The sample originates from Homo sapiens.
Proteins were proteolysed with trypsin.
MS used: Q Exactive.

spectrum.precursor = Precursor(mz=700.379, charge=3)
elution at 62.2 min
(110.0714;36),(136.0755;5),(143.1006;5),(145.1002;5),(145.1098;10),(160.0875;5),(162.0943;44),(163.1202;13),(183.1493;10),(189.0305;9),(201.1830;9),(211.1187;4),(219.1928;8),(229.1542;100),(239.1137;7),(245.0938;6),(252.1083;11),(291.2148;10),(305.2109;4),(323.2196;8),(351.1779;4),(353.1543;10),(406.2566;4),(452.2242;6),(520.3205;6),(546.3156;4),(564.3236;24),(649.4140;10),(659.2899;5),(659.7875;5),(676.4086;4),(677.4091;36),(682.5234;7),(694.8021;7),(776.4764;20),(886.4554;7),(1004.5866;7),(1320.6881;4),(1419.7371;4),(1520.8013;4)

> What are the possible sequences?
* [iTRAQ8plex]-TTGIVLDSGDGVTHNVPI (0.99)

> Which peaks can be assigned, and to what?
immonium H = 110.0714; internal TH-CO = 211.1187; y2+ = 229.1542; internal TH = 239.1137; internal HN = 252.1083; intact tag = 305.2109; internal HNV = 351.1779; internal THN = 353.1543; b1+ = 406.2566; internal VTHN = 452.2242; b3-H2O+ = 546.3156; b3+ = 564.3236; a4+ = 649.4140; b4+ = 677.4091; b5+ = 776.4764; b15++ = 886.4554; b7+ = 1004.5866; b11+ = 1320.6881; b13+ = 1520.8013

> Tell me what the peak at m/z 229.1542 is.
Peak at m/z 229.1542, assigned y2+: the last 2 residues (PI), charge 1+.